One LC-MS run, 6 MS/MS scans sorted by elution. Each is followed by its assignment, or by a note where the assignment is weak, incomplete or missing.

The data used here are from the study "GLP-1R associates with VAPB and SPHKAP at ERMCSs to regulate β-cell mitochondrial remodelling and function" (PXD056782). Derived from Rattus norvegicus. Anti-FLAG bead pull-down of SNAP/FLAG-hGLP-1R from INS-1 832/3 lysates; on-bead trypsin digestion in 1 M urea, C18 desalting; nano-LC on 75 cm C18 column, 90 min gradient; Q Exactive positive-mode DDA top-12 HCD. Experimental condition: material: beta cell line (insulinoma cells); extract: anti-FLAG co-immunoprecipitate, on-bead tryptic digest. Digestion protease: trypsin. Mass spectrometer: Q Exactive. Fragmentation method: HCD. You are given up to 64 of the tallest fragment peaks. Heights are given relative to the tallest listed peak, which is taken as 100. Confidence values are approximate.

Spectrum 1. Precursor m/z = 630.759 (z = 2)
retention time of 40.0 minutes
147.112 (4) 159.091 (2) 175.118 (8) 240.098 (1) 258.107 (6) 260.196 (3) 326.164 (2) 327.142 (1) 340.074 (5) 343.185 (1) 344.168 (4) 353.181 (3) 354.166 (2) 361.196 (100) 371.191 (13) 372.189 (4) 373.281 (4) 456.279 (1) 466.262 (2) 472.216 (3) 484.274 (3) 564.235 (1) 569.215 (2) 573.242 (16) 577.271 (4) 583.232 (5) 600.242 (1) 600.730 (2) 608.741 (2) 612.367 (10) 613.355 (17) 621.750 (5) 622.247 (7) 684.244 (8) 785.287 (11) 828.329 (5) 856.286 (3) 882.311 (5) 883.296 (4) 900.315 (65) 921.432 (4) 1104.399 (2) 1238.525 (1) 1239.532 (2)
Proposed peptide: DSDKTDTDWR with a sodium ion in place of a proton (+21.982 Da) (unlocalised)
Confidence: fairly confident
Organism: Rattus norvegicus
Measured neutral mass: 1259.503 Da
Identified fragments: y1 (175.118); y2 (361.196); y4 (577.271); y7 (921.432); b3 (340.074); b5 (569.215); b6 (684.244); b7 (785.287); b8 (900.315); y2-18 (343.185); y2-17 (344.168); b8-18 (882.311); b8-17 (883.296); precursor-18(2+) (621.750); precursor-17(2+) (622.247); immonium W (159.091)

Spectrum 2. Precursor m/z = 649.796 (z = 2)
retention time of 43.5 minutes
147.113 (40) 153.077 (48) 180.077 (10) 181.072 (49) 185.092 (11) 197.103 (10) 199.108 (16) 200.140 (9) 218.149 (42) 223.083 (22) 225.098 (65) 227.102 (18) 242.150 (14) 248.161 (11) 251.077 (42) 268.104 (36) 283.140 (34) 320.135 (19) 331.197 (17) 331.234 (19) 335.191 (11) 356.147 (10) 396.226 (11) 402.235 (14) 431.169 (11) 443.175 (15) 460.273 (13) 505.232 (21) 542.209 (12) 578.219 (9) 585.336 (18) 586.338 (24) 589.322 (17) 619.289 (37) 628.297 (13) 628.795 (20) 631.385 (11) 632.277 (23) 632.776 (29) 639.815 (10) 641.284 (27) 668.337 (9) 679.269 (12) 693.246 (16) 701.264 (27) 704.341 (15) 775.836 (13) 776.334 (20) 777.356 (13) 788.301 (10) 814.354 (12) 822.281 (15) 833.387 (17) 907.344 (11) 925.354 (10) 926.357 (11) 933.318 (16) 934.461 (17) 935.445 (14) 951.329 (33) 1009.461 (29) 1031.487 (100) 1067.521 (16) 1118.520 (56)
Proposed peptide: (+43.01)-HSPTEDEEIAK
Confidence: fairly confident
Elemental formula: C53H83N15O23
Monoisotopic mass: 1297.5786 Da
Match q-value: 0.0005
Organism: Rattus norvegicus
Measured neutral mass: 1297.577 Da
Stretches of unproven order: P3-T4
Identified fragments: y1 (147.113); y2 (218.149); y3 (331.234); y4 (460.273); y5 (589.322); y6 (704.341); y7 (833.387); y9 (1031.487); y10 (1118.520); b1 (181.072); b2 (268.104); y2-18 (200.140); a1 (153.077); precursor-17(2+) (641.284); int. PTED (443.175); int. PTEDEE (701.264)

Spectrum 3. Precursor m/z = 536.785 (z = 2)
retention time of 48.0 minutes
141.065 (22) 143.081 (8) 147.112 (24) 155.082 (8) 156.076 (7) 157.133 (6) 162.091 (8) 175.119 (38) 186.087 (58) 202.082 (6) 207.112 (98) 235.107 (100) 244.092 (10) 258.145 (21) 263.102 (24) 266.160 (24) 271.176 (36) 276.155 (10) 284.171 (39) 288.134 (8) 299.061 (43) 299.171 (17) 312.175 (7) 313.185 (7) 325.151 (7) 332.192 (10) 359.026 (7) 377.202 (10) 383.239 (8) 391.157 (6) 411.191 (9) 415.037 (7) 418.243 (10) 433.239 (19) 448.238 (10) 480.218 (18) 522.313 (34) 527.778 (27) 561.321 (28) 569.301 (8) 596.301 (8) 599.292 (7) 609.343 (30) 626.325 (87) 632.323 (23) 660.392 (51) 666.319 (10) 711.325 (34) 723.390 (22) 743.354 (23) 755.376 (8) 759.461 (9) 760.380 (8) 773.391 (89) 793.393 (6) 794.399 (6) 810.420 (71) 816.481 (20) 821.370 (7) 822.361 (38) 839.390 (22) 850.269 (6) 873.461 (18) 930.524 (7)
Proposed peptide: GGALFGGEVHK via the M+1 peak
Confidence: confident
Elemental formula: C48H74N14O14
Monoisotopic mass: 1070.5509 Da
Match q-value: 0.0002
Organism: Rattus norvegicus
Measured neutral mass: 1071.555 Da (M+1 peak)
Stretches of unproven order: G1-A3, G7-E8
Identified fragments: y1 (147.112); y2 (284.171); y3 (383.239); y5 (569.301); y6 (626.325); y7 (773.391); b3 (186.087); b4 (299.171); y2-18 (266.160); y7-18 (755.376); a4 (271.176); int. GGE (244.092); int. FGGE (391.157)

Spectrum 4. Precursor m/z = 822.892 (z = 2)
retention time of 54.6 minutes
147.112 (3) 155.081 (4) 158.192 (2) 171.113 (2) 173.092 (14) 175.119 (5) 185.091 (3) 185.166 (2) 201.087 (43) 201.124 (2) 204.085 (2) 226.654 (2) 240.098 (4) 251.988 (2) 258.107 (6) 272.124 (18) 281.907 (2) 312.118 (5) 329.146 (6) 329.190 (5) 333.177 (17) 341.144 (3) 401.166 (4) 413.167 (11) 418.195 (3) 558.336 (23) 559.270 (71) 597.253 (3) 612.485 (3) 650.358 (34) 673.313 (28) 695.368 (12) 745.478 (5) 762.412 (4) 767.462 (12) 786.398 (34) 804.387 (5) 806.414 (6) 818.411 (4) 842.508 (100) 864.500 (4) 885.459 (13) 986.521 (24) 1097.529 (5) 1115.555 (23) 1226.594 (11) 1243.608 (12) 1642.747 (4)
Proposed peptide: AEAEQETVLNPEGEK via the M+1 peak
Confidence: confident
Elemental formula: C68H110N18O29
Monoisotopic mass: 1642.7686 Da
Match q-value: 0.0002
Organism: Rattus norvegicus
Measured neutral mass: 1643.769 Da (M+1 peak)
Stretches of unproven order: A1-E2, P11-E12, G13-E14
Identified fragments: y1 (147.112); y3 (333.177); y5 (559.270); y6 (673.313); y7 (786.398); y8 (885.459); y9 (986.521); y10 (1115.555); y11 (1243.608); b2 (201.087); b3 (272.124); b4 (401.166); y11-17 (1226.594); a2 (173.092); int. TV (201.124); int. EQ-18 (240.098); int. EQ (258.107); int. AEQ (329.146); int. NPE (341.144); int. PEGE (413.167)

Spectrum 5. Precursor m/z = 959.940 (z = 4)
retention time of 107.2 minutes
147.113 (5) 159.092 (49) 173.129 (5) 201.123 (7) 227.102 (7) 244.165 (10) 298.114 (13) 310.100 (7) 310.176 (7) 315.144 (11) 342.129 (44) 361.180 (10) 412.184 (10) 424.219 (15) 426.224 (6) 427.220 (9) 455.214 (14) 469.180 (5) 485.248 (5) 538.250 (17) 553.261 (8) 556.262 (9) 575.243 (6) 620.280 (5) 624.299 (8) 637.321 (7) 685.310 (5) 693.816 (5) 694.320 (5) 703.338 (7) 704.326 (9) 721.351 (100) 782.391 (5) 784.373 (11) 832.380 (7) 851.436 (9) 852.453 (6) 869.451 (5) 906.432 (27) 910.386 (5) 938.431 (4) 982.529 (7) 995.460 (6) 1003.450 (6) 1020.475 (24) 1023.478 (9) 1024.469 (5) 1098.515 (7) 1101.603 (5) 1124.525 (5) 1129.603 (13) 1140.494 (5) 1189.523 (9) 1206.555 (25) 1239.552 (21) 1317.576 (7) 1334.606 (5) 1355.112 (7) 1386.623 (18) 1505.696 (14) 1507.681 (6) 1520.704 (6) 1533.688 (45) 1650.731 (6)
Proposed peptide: DKVSLTC(+31.99)MITDFFPEDITVEWQWNGQPAENYK
Confidence: leaning
Competing matches: DKVSLTCM(+31.99)ITDFFPEDITVEWQWNGQPAENYK (doubtful)
Measured neutral mass: 3835.731 Da
Identified fragments for the first candidate: y1 (147.113); y2 (310.176); y3 (424.219); y4 (553.261); y5 (624.299); y6 (721.351); y6(2+) (361.180); y8 (906.432); y9 (1020.475); y10 (1206.555); y11 (1334.606); y12 (1520.704); b8 (910.386); b9 (1023.478); b10 (1124.525); b11 (1239.552); b11(2+) (620.280); b12 (1386.623); b12(2+) (693.816); b13 (1533.688); y6-18 (703.338); y6-17 (704.326); y7-17 (832.380); y9-17 (1003.450); y10-17 (1189.523); y11-17 (1317.576); b2-17 (227.102); b12-17(2+) (685.310); a13 (1505.696); int. SL-28 (173.129); int. SL (201.123); int. WQ (315.144); int. PED (342.129); int. PAEN (412.184); int. PEDI (455.214); int. PEDIT (556.262); int. PAENY (575.243); immonium W (159.092); b12(2+) 13C (694.320)

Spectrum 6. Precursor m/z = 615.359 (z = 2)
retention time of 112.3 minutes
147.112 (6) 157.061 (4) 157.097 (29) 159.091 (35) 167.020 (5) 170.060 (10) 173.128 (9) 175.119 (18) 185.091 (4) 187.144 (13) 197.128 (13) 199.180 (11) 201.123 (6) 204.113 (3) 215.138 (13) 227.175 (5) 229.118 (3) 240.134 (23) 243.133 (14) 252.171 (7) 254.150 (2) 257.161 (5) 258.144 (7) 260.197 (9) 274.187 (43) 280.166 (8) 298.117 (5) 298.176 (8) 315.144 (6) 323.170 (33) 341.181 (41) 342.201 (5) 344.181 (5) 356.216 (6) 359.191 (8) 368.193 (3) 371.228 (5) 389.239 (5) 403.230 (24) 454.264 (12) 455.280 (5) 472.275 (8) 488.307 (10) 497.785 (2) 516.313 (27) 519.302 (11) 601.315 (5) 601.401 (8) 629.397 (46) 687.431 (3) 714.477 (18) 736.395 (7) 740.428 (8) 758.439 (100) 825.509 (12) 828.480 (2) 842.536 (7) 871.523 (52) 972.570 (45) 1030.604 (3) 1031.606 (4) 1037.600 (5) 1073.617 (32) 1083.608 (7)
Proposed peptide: (+43.01)-LTTLELLEVR
Confidence: fairly confident
Elemental formula: C54H96N14O18
Monoisotopic mass: 1228.7027 Da
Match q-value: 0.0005
Organism: Rattus norvegicus
Measured neutral mass: 1228.703 Da
Stretches of unproven order: none
Identified fragments: y1 (175.119); y2 (274.187); y3 (403.230); y4 (516.313); y5 (629.397); y6 (758.439); y7 (871.523); y8 (972.570); y9 (1073.617); b1 (157.097); b2 (258.144); b3 (359.191); b4 (472.275); b5 (601.315); y2-17 (257.161); y6-18 (740.428); b2-18 (240.134); b3-18 (341.181); b4-18 (454.264); int. TL-28 (187.144); int. TL-18 (197.128); int. LL-28 (199.180); int. EV-28 (201.123); int. TL (215.138); int. LL (227.175); int. EV (229.118); int. LE (243.133); int. LEV (342.201); int. TLE (344.181); int. LEL (356.216)